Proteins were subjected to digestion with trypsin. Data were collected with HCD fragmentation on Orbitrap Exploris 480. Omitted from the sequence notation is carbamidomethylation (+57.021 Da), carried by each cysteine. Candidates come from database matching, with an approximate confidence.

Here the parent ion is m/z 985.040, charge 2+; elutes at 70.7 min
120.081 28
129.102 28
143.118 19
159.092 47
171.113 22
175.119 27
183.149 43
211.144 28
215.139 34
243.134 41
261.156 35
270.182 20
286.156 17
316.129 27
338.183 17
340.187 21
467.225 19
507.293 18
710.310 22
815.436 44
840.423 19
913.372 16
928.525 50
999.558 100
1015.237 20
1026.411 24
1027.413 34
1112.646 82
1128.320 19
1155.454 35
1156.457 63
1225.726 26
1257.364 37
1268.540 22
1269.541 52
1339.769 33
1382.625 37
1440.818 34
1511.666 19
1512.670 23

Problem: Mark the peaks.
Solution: y1 = 175.12, a2 = 215.14, b2 = 243.13, y8 = 815.44, y9 = 928.53, y10 = 999.56, y11 = 1112.65, y12 = 1225.73, y13 = 1339.77, y14 = 1440.82

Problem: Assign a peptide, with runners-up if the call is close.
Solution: EIASQTNLLALNAAIEAAR
Reliability: 99%
Another precursor seems to contribute: GIVWELIENSDQDEYR [z=2] - b2 = 171.11, b3 = 270.18, y2 = 338.18, y3 = 467.23, y5 = 710.31, y8 = 1026.41, y9 = 1155.45, y10 = 1268.54